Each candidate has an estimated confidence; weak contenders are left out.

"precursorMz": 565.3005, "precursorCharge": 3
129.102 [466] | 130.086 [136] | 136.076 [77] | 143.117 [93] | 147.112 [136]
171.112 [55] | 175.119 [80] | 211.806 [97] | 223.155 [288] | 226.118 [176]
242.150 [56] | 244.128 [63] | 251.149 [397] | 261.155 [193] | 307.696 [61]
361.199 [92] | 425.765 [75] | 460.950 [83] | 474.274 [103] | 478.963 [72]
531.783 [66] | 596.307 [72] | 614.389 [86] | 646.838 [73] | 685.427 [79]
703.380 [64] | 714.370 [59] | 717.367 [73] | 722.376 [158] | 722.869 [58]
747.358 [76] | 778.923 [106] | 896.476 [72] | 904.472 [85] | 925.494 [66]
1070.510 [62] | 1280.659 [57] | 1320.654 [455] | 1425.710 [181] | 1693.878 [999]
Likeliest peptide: HLELAIRNDEELNK
ID confidence: confident
Formula: C72H120N22O25
Precursor error: +0.1 ppm
Observed mass: 1692.880 Da
Stretches of unproven order: E3-N8
Ions assigned:
1693.878 → parent
129.102 → y1-H2O
1320.654 → b11
251.149 → b2
223.155 → a2
261.155 → y2
722.376 → y12^2+
130.086 → y1-NH3
147.112 → y1
778.923 → y13^2+
474.274 → b8^2+
747.358 → y6
717.367 → b12^2+
596.307 → b10^2+
531.783 → b9^2+
244.128 → y2-NH3

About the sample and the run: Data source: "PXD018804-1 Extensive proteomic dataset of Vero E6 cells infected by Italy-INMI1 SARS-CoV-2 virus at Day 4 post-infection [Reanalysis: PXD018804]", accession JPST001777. Experimental condition: organism: Chlorocebus sabaeus and SARS-CoV-2; strain: Vero E6 cells; virus isolate Italy-INMI1; material: cells; treatment: SARS-CoV-2 infection; dose: multiplicity of infection 0.01; time: 4 days post-infection. The peptides result from digestion with trypsin. Data acquired on Q Exactive HF.